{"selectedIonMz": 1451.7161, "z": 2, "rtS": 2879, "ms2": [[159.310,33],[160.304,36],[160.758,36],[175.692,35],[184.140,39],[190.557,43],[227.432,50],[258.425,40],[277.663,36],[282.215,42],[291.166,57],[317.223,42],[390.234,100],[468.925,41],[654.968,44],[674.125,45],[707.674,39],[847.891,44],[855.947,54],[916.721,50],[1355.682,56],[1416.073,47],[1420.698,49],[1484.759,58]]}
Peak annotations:
* 291.166 = y(3)
* 390.234 = y(4)
* 1355.682 = b(12)
Peptide matches:
  IILGYAHSWENAGAPFLYFSQM(ox)VGSK, probability 60%
Observed mass: 2901.418 Da

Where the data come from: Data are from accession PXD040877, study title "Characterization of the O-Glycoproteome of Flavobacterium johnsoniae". Biological source: Flavobacterium johnsoniae UW101. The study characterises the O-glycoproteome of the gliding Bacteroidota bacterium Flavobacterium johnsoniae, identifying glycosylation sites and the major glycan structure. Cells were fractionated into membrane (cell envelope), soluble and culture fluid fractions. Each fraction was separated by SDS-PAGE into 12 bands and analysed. The sample: strain: UW101; extract: SDS-PAGE gel bands, trypsin digest. Enzymatic digestion was performed using trypsin. The instrument used was Orbitrap Fusion Lumos.